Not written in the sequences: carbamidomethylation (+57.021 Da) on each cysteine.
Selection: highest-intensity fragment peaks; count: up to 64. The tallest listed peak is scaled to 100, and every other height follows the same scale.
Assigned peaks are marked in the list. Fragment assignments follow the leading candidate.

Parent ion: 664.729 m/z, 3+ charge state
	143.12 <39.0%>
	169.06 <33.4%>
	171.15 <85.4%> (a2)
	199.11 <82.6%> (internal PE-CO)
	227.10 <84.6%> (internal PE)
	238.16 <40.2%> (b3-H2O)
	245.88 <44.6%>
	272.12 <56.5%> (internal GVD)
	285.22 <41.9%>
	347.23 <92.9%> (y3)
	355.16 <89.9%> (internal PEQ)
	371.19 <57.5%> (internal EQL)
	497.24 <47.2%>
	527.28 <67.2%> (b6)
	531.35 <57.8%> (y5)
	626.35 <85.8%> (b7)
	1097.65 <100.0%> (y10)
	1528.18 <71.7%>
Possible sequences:
1. VVGVDGVVAVPEQLVAITVK (0.90)
Modifications: none | Chemical formula: C91H158N22O27 | Calculated mass: 1991.1667 Da | Matched intensity: 76% | Cleavages seen: 5 of 19 | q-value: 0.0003 | Protein's organism: Madurella mycetomatis | Measured neutral mass: 1991.165 Da | Residues whose order the peaks leave open: V1-G6, V8-V10, P11-V15, A16-I17, T18-K20

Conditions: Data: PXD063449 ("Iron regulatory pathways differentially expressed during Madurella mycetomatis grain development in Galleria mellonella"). Sample: Madurella mycetomatis. Sample details: strain: MM55; material: mycelia; treatment: iron limitation; time: 7 days; medium: iron-deplete yeast nitrogen base with glucose and glutamine, pH 6.5; extract: SDS lysate, FASP tryptic digest. Cleaved with trypsin. Fragmentation by HCD; spectra measured on Q Exactive.